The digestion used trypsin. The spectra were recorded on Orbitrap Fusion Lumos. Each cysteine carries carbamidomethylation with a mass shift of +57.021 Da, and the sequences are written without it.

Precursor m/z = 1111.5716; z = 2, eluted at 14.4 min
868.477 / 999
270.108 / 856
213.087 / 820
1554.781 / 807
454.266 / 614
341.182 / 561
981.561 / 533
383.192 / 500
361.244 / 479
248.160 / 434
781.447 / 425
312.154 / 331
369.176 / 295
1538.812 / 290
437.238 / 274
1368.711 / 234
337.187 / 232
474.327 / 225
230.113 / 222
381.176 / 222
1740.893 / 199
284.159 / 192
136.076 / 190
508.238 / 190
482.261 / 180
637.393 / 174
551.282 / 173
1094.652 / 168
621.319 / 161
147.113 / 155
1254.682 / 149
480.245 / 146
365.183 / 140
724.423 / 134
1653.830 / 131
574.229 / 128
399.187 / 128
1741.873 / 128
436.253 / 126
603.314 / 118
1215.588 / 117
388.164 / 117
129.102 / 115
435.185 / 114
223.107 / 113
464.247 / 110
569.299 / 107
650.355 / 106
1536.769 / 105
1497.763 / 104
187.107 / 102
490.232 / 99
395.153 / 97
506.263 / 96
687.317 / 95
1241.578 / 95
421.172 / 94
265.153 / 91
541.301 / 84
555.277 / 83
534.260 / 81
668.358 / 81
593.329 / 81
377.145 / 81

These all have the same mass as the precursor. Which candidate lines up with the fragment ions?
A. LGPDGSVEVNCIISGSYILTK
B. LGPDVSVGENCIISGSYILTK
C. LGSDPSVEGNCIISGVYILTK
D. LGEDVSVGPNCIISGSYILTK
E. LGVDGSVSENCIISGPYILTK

The answer is LGPDVSVGENCIISGSYILTK, option B. Matched b and y ion counts: 14 for A, 21 for B, 5 for C, 13 for D and 5 for E.

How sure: 0.99
Identified fragments: 147.113: y1, 248.160: y2, 361.244: y3, 474.327: y4, 637.393: y5, 724.423: y6, 781.447: y7, 868.477: y8, 981.561: y9, 1094.652: y10, 1254.682: y11, 1368.711: y12, 1497.763: y13, 1554.781: y14, 1653.830: y15, 1740.893: y16, 383.192: b4, 482.261: b5, 569.299: b6, 668.358: b7, 1241.578: b12, 129.102: y1-H2O, 1536.769: y14-H2O, 365.183: b4-H2O, 464.247: b5-H2O, 551.282: b6-H2O, 650.355: b7-H2O, 454.266: a5, 541.301: a6, 187.107: internal VS, 213.087: internal PD, 270.108: internal GPD, 312.154: internal PDV, 369.176: internal GPDV, 388.164: internal NCI, 395.153: internal SGSY, 399.187: internal PDVS, 555.277: internal PDVSVG, 136.076: Y immonium